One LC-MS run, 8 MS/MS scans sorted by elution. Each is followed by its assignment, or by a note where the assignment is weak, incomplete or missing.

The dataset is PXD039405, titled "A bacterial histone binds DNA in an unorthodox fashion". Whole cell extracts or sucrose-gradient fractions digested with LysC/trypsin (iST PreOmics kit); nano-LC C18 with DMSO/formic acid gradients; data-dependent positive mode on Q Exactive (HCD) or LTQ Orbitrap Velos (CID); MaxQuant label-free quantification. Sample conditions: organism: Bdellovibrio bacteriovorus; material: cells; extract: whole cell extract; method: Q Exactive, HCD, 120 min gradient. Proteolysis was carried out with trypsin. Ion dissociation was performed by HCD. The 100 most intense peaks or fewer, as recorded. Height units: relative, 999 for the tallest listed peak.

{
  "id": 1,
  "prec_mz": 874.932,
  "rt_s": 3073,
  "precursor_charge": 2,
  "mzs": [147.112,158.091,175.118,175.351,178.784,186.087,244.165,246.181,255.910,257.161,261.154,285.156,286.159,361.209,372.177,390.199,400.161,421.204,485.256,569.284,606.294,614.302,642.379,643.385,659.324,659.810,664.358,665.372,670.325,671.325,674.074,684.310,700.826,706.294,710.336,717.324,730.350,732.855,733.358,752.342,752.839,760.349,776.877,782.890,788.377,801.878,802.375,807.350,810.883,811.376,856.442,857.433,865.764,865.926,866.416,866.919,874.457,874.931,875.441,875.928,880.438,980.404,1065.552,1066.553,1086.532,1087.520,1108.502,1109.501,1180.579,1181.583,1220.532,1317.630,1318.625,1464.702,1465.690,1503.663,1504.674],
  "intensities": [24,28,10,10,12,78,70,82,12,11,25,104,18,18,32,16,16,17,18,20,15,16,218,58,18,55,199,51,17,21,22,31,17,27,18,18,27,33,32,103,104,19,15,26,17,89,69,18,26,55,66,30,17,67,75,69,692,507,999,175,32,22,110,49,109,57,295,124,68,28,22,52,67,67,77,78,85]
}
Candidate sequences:
1. NAVFHDGKPVTAEDVK, carrying a sodium ion in place of a proton (+21.982 Da) at an undetermined site (prob. 0.90)
Peaks accounted for: 147.112 [y1], 246.181 [y2], 361.209 [y3], 880.438 [y8], 1180.579 [y11], 1317.630 [y12], 659.324 [y12²⁺], 1464.702 [y13], 732.855 [y13²⁺], 186.087 [b2], 285.156 [b3], 569.284 [b5], 684.310 [b6], 1065.552 [b10], 1503.663 [b14], 752.342 [b14²⁺], 801.878 [b15²⁺], 158.091 [a2], 257.161 [a3], 865.926 [parent-H2O²⁺], 866.416 [parent-NH3²⁺], 874.931 [parent²⁺], 400.161 [FHD internal], 286.159 [b3 M+1], 733.358 [y13²⁺ M+1], 752.839 [b14²⁺ M+1], 802.375 [b15²⁺ M+1], 866.919 [parent-NH3²⁺ M+1], 1066.553 [b10 M+1], 1181.583 [y11 M+1], 1318.625 [y12 M+1], 1504.674 [b14 M+1]

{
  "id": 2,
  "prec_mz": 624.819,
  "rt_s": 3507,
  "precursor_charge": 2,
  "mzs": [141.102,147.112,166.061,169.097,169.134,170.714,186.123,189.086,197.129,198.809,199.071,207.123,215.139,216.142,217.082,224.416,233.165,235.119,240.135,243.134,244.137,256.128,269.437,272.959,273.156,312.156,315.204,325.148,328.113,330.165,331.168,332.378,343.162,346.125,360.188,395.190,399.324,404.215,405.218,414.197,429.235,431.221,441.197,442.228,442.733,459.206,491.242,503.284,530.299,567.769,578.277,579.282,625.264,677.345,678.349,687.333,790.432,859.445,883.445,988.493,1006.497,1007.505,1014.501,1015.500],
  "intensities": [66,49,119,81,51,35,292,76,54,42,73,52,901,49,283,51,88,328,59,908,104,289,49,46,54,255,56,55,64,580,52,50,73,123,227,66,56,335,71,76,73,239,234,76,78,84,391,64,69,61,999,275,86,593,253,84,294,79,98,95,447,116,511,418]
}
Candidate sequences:
1. IESELVSSK[Carbamidomethyl]AE (prob. 0.70)
2. none of these (prob. 0.30)
Peaks accounted for: 404.215 [y3], 491.242 [y4], 578.277 [y5], 677.345 [y6], 790.432 [y7], 1006.497 [y9], 243.134 [b2], 330.165 [b3], 459.206 [b4], 988.493 [y9-H2O], 312.156 [b3-H2O], 441.197 [b4-H2O], 215.139 [a2], 189.086 [ES-CO internal], 199.071 [ES-H2O internal], 217.082 [ES internal], 273.156 [SK[Carbamidomethyl] internal], 328.113 [ESE-H2O internal], 346.125 [ESE internal], 360.188 [SSK[Carbamidomethyl] internal], 429.235 [SELV internal], 431.221 [SSK[Carbamidomethyl]A internal], 216.142 [a2 M+1], 244.137 [b2 M+1], 331.168 [b3 M+1], 405.218 [y3 M+1], 579.282 [y5 M+1], 678.349 [y6 M+1], 1007.505 [y9 M+1]

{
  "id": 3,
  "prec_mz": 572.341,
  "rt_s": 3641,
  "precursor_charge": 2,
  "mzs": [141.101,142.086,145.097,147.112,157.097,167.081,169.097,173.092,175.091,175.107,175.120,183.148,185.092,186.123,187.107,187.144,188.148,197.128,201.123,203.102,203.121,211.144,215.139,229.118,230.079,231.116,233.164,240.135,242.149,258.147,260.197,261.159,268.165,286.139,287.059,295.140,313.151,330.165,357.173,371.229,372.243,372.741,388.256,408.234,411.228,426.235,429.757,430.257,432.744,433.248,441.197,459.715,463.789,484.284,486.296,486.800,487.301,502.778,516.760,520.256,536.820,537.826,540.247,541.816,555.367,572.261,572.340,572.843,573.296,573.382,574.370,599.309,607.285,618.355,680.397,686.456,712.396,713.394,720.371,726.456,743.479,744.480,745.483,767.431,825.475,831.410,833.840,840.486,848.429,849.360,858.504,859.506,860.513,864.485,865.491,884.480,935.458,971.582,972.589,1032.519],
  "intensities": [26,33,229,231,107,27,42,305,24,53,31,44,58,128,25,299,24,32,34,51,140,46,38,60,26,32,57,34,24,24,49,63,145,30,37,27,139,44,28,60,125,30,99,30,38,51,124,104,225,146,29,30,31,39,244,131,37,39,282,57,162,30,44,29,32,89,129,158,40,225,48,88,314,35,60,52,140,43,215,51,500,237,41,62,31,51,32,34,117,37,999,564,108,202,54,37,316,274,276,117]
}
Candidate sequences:
1. ATIDGLK[Carbamidomethyl]QLK (prob. 0.75)
2. none of these (prob. 0.25)
Peaks accounted for: 147.112 [y1], 260.197 [y2], 388.256 [y3], 686.456 [y5], 743.479 [y6], 372.243 [y6²⁺], 858.504 [y7], 429.757 [y7²⁺], 971.582 [y8], 486.296 [y8²⁺], 536.820 [y9²⁺], 173.092 [b2], 884.480 [b8], 371.229 [y3-NH3], 726.456 [y6-NH3], 840.486 [y7-H2O], 268.165 [b3-H2O], 145.097 [a2], 572.340 [parent²⁺], 187.144 [TI-CO internal], 197.128 [TI-H2O internal], 201.123 [ID-CO internal], 215.139 [TI internal], 229.118 [ID internal], 242.149 [QL internal], 286.139 [IDG internal], 330.165 [TID internal], 484.284 [GLK[Carbamidomethyl]Q internal], 188.148 [TI-CO internal M+1], 372.741 [y6²⁺ M+1], 430.257 [y7²⁺ M+1], 486.800 [y8²⁺ M+1], 487.301 [y8²⁺ M+2], 572.843 [parent²⁺ M+1], 744.480 [y6 M+1], 745.483 [y6 M+2], 859.506 [y7 M+1], 860.513 [y7 M+2], 972.589 [y8 M+1]

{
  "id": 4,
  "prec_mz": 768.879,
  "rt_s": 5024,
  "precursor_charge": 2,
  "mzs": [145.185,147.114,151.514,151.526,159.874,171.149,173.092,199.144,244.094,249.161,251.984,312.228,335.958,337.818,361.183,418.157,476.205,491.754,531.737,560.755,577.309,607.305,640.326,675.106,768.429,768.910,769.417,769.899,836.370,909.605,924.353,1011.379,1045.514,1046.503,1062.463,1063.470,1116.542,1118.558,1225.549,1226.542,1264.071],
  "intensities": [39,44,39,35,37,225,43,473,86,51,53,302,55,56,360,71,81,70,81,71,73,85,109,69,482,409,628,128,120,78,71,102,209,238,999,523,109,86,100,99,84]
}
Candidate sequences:
1. VVLYPEATSTN[Deamidated]GER (prob. 0.85)
2. none of these (prob. 0.15)
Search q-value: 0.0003
Peaks accounted for: 361.183 [y3], 476.205 [y4], 836.370 [y8], 1062.463 [y10], 531.737 [y10²⁺], 199.144 [b2], 312.228 [b3], 171.149 [a2], 173.092 [AT internal], 1063.470 [y10 M+1]

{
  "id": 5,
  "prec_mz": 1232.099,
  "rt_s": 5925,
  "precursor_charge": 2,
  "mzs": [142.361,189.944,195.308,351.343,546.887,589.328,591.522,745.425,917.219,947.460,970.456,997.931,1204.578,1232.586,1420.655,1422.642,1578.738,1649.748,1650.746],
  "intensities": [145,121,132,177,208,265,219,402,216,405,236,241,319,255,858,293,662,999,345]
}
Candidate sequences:
1. VSSLNAEIASASEEQSN[Deamidated]GVNQISK (prob. 0.90)
Peaks accounted for: 589.328 [y5], 745.425 [y7], 947.460 [y9], 1204.578 [y11], 1420.655 [y13], 1578.738 [y15], 1649.748 [y16], 1650.746 [y16 M+1]

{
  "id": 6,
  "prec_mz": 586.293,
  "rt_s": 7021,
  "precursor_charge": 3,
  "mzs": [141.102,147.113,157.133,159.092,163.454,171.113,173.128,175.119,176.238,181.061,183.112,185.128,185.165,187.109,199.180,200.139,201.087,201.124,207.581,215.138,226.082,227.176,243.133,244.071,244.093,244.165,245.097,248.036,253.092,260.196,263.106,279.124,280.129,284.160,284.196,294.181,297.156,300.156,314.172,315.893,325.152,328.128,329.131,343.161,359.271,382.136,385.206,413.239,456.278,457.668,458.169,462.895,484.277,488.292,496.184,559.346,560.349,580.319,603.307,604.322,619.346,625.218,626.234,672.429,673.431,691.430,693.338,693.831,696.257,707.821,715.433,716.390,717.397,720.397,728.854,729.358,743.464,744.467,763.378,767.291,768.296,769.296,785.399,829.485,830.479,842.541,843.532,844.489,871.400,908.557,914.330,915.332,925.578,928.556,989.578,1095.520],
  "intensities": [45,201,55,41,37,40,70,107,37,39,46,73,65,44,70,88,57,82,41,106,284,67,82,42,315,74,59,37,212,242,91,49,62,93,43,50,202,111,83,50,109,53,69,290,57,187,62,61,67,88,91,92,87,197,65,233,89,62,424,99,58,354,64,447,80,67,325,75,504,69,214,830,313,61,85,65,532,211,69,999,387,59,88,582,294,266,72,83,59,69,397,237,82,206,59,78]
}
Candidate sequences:
1. DHENEAAM[Oxidation]VALAEVLK at M+1 (prob. 0.99)
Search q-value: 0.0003
Peaks accounted for: 147.113 [y1], 260.196 [y2], 359.271 [y3], 559.346 [y5], 672.429 [y6], 743.464 [y7], 842.541 [y8], 989.578 [y9], 253.092 [b2], 382.136 [b3], 496.184 [b4], 625.218 [b5], 696.257 [b6], 767.291 [b7], 914.330 [b8], 457.668 [b8²⁺], 284.196 [VAL internal], 300.156 [AEV internal], 314.172 [LAE internal], 385.206 [ALAE internal], 413.239 [LAEV internal], 458.169 [b8²⁺ M+1], 560.349 [y5 M+1], 673.431 [y6 M+1], 744.467 [y7 M+1], 768.296 [b7 M+1], 769.296 [b7 M+2], 915.332 [b8 M+1]

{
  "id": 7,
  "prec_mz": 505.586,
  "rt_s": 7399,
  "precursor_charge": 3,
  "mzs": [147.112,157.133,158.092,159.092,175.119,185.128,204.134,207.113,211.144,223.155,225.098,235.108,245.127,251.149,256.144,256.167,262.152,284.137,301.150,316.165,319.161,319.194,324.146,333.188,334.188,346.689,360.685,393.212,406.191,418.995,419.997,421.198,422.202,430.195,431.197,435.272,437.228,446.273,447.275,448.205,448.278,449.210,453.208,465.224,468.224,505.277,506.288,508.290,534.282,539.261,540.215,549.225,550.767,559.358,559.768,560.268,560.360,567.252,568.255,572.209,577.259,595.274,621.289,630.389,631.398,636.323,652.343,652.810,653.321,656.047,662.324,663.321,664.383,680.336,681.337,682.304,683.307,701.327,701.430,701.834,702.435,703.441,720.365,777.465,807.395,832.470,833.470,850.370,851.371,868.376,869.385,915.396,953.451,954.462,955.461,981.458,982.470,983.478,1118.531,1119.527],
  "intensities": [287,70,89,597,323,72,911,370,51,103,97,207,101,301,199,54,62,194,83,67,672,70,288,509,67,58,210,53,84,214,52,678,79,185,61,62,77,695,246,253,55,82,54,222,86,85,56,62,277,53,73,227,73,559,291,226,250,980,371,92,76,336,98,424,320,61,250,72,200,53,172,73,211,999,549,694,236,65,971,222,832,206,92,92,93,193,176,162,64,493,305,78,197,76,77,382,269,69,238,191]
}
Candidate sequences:
1. IPWHLWSFEN[Deamidated]GK (prob. 0.99)
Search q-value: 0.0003
Peaks accounted for: 147.112 [y1], 204.134 [y2], 319.161 [y3], 448.205 [y4], 595.274 [y5], 682.304 [y6], 868.376 [y7], 981.458 [y8], 1118.531 [y9], 559.768 [y9²⁺], 652.810 [y10²⁺], 701.327 [y11²⁺], 211.144 [b2], 534.282 [b4], 301.150 [y3-H2O], 430.195 [y4-H2O], 577.259 [y5-H2O], 850.370 [y7-H2O], 550.767 [y9-H2O²⁺], 506.288 [a4], 421.198 [PWH internal], 437.228 [WHL internal], 720.365 [PWHLW internal], 807.395 [PWHLWS internal], 159.092 [W immonium], 422.202 [PWH internal M+1], 431.197 [y4-H2O M+1], 449.210 [y4 M+1], 560.268 [y9²⁺ M+1], 683.307 [y6 M+1], 851.371 [y7-H2O M+1], 869.385 [y7 M+1], 982.470 [y8 M+1], 983.478 [y8 M+2], 1119.527 [y9 M+1]

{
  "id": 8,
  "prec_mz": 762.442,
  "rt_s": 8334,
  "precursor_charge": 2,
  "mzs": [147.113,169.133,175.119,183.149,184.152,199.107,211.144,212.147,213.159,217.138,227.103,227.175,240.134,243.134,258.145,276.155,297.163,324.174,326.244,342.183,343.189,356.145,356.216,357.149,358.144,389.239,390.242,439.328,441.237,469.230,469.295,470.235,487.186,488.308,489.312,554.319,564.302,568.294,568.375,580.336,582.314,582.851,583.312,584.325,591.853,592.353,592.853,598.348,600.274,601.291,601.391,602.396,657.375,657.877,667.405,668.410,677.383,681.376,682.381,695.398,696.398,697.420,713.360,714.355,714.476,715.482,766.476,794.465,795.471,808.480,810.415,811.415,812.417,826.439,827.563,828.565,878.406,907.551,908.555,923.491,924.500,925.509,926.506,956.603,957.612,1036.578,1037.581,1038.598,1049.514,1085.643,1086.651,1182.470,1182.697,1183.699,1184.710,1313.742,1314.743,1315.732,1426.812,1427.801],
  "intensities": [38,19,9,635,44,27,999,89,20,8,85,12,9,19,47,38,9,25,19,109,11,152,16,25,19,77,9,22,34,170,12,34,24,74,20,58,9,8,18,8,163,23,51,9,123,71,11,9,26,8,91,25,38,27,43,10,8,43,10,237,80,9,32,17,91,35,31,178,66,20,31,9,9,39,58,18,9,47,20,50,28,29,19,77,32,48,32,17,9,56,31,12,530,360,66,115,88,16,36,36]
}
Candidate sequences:
1. PLMPEEILLVLEK (prob. 0.99)
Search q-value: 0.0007
Peaks accounted for: 147.113 [y1], 276.155 [y2], 389.239 [y3], 488.308 [y4], 601.391 [y5], 714.476 [y6], 827.563 [y7], 956.603 [y8], 1085.643 [y9], 1182.697 [y10], 591.853 [y10²⁺], 1313.742 [y11], 657.375 [y11²⁺], 1426.812 [y12], 211.144 [b2], 342.183 [b3], 810.415 [b7], 923.491 [b8], 1036.578 [b9], 258.145 [y2-H2O], 582.851 [y10-H2O²⁺], 324.174 [b3-H2O], 183.149 [a2], 199.107 [PE-CO internal], 213.159 [LV internal], 227.103 [PE internal], 227.175 [IL internal], 243.134 [EI internal], 326.244 [LLV internal], 356.145 [PEE internal], 356.216 [EIL internal], 358.144 [MPE internal], 439.328 [ILLV internal], 469.230 [PEEI internal], 487.186 [MPEE internal], 582.314 [PEEIL internal], 695.398 [PEEILL internal], 184.152 [a2 M+1], 212.147 [b2 M+1], 343.189 [b3 M+1], 357.149 [PEE internal M+1], 390.242 [y3 M+1], 470.235 [PEEI internal M+1], 489.312 [y4 M+1], 583.312 [PEEIL internal M+1], 592.353 [y10²⁺ M+1], 592.853 [y10²⁺ M+2], 602.396 [y5 M+1], 657.877 [y11²⁺ M+1], 696.398 [PEEILL internal M+1], 715.482 [y6 M+1], 811.415 [b7 M+1], 812.417 [b7 M+2], 828.565 [y7 M+1], 924.500 [b8 M+1], 925.509 [b8 M+2], 926.506 [b8 M+3], 957.612 [y8 M+1], 1037.581 [b9 M+1], 1086.651 [y9 M+1], 1183.699 [y10 M+1], 1184.710 [y10 M+2], 1314.743 [y11 M+1]